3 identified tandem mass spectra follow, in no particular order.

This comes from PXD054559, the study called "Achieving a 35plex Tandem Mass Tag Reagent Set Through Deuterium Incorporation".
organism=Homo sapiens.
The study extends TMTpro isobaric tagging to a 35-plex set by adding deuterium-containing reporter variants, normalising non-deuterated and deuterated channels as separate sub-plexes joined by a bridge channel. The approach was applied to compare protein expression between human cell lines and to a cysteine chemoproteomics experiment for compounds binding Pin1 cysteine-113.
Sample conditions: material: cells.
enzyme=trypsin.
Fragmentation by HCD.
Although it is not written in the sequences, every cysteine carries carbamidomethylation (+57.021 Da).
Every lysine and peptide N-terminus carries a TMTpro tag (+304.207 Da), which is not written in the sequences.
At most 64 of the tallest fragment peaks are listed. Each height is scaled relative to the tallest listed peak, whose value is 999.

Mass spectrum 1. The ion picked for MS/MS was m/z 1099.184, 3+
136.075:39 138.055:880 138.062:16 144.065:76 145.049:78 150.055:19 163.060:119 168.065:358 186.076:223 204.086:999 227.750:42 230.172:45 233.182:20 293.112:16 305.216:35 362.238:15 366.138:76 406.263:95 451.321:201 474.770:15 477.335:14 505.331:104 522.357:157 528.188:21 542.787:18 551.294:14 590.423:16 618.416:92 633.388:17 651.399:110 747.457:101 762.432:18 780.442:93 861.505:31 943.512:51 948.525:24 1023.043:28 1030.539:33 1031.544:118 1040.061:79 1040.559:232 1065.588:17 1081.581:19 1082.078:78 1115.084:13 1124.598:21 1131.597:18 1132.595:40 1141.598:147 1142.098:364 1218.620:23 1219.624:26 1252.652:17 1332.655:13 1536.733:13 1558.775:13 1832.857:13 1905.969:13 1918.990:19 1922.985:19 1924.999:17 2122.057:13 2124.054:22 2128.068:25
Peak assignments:
451.321: y1
522.357: y2
651.399: y3
780.442: y4
943.512: y5
1030.539: y6
1131.597: y7
1218.620: y8
1332.655: y9
406.263: b1
505.331: b2
618.416: b3
747.457: b4
861.505: b5
948.525: b6
633.388: y3-H2O
762.432: y4-H2O
477.335: a2
590.423: a3
138.055: ox HexNAc fragment
144.065: ox HexNAc fragment
168.065: ox HexNAc-2H2O
186.076: ox HexNAc-H2O
204.086: ox HexNAc
366.138: ox HexHexNAc
528.188: ox Hex2HexNAc
1040.061: Y0 2+
1141.598: Y1 2+
293.112: int(YE)
136.075: Y immonium
305.216: tag ion
1142.098: Y1 2+ isotope
1219.624: y8 isotope
Call: TVLEN[+1216.4229]STSYEEAK (probable, 90%)
Mods: an N-glycan of composition HexNAc2Hex5 on N5
Chemical formula: C124[13C]14H225N19[15N]4O67
From protein: Acid ceramidase (ASAH1, Q13510)
Protein positions: 255-267
Observed mass: 3294.530 Da
Order not shown by the fragments: none

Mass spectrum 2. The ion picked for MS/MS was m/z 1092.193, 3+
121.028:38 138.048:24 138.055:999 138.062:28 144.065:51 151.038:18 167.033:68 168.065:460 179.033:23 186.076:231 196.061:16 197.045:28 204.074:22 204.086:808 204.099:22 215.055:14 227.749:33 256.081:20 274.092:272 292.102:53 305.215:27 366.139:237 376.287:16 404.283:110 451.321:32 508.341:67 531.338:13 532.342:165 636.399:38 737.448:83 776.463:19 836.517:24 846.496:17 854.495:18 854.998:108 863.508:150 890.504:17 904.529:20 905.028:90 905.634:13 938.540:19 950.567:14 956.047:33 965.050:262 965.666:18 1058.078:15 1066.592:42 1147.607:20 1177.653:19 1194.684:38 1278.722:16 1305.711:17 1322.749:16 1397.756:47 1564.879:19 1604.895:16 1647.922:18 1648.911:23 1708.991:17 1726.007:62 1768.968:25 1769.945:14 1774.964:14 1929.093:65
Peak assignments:
451.321: y1
508.341: y2
636.399: y3
737.448: y4
836.517: y5
950.567: y6
1194.684: y8
1322.749: y9
404.283: b1
532.342: b2
776.463: b4
890.504: b5
1177.653: y8-NH3
1305.711: y9-NH3
376.287: a1
138.055: ox HexNAc fragment
144.065: ox HexNAc fragment
168.065: ox HexNAc-2H2O
186.076: ox HexNAc-H2O
204.086: ox HexNAc
274.092: ox NeuAc-H2O
292.102: ox NeuAc
366.139: ox HexHexNAc
863.508: Y0 2+
965.050: Y1 2+
1066.592: Y2 2+
1147.607: Y3 2+
1726.007: Y0
1929.093: Y1
305.215: tag ion
Call: VQPFN[+1548.5448]VTQGK (probable, 90%)
Mods: an N-glycan of composition HexNAc3Hex4NeuAc1 on N5
Chemical formula: C125[13C]14H226N20[15N]4O64
From protein: Lysosome-associated membrane glycoprotein 2 (LAMP2, P13473)
Protein positions: 352-361
Observed mass: 3273.557 Da
Order not shown by the fragments: P3-F4

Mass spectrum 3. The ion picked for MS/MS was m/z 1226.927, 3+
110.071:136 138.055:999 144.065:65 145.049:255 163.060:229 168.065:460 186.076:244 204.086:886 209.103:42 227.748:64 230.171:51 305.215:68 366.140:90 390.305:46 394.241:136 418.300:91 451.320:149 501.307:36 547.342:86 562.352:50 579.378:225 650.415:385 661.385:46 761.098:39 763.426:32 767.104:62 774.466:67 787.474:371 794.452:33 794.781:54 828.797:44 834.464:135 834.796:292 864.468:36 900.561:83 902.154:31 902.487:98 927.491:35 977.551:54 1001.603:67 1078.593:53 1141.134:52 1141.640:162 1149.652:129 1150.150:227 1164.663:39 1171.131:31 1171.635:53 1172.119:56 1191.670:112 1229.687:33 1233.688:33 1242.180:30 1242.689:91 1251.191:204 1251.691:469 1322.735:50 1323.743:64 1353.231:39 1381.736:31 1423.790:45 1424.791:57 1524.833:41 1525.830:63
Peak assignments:
451.320: y1
579.378: y2
650.415: y3
787.474: y4
394.241: y4 2+
900.561: y5
1001.603: y6
501.307: y6 2+
1164.663: y7
1322.735: y9
1423.790: y10
1524.833: y11
418.300: b1
547.342: b2
661.385: b3
774.466: b4
562.352: y2-NH3
390.305: a1
138.055: ox HexNAc fragment
144.065: ox HexNAc fragment
168.065: ox HexNAc-2H2O
186.076: ox HexNAc-H2O
204.086: ox HexNAc
366.140: ox HexHexNAc
834.464: Y1 3+
902.154: Y2 3+
1149.652: Y0 2+
1251.191: Y1 2+
209.103: int(HA)
110.071: H immonium
305.215: tag ion
834.796: Y1 3+ isotope
902.487: Y2 3+ isotope
1150.150: Y0 2+ isotope
1251.691: Y1 2+ isotope
1323.743: y9 isotope
1424.791: y10 isotope
1525.830: y11 isotope
Call: LEN[+1378.4757]ITTGTYTIHAQK at M+2 (probable, 90%)
Mods: an N-glycan of composition HexNAc2Hex6 on N3
Chemical formula: C142[13C]14H256N24[15N]4O71
Observed mass: 3677.759 Da (M+2 peak)
Order not shown by the fragments: G7-T8